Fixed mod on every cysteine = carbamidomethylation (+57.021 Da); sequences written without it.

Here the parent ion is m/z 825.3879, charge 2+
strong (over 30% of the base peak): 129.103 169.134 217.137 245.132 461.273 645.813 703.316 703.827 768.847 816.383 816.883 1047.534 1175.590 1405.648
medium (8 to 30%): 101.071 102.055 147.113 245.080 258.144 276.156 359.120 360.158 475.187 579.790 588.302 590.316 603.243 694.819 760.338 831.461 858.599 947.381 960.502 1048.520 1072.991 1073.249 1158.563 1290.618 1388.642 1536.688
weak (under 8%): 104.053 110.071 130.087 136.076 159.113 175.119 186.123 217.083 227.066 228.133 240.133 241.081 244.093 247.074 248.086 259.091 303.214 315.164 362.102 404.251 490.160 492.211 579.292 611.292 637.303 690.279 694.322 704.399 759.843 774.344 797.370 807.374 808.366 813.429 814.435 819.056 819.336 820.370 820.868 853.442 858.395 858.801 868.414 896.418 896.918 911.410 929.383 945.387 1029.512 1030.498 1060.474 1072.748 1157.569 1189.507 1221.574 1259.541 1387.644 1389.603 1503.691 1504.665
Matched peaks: 147.113 is y1 | 276.156 is y2 | 404.251 is y3 | 461.273 is y4 | 590.316 is y5 | 831.461 is y7 | 960.502 is y8 | 1047.534 is y9 | 1175.590 is y10 | 588.302 is y10^2+ | 1290.618 is y11 | 645.813 is y11^2+ | 1405.648 is y12 | 1536.688 is y13 | 768.847 is y13^2+ | 245.132 is b2 | 360.158 is b3 | 475.187 is b4 | 603.243 is b5 | 690.279 is b6 | 947.381 is b8 | 1060.474 is b9 | 1189.507 is b10 | 129.103 is y1-18 | 130.087 is y1-17 | 258.144 is y2-18 | 814.435 is y7-17 | 1030.498 is y9-17 | 1158.563 is y10-17 | 579.292 is y10-18^2+ | 579.790 is y10-17^2+ | 637.303 is y11-17^2+ | 1387.644 is y12-18 | 694.322 is y12-18^2+ | 694.819 is y12-17^2+ | 759.843 is y13-18^2+ | 760.338 is y13-17^2+ | 217.137 is a2 | 816.383 is precursor-18^2+ | 816.883 is precursor-17^2+ | 186.123 is int GK | 217.083 is int SE | 244.093 is int N(deam)Q | 247.074 is int MD | 315.164 is int EGK | 359.120 is int DN(deam)Q | 362.102 is int MDN(deam) | 490.160 is int MDN(deam)Q | 101.071 is imm Q | 102.055 is imm E | 104.053 is imm M | 1388.642 is y12-18 isotope
First choice: IMDN(deam)QSEQLEGKEK, near certain
PTMs: deamidation on N4; Theoretical neutral mass: 1648.7614 Da; Mass error: -0.1 ppm; Intensity explained: 72%; Backbone bonds with an ion: 13 of 13; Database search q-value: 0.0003; Neutral mass: 1648.761 Da

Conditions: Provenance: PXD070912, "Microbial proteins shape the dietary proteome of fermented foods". Recorded for this sample: material: tempeh; extract: SDS lysate, S-Trap tryptic peptides. The protein sample was treated with trypsin for digestion. MS instrument: Orbitrap Exploris 480 | fragmentation: HCD.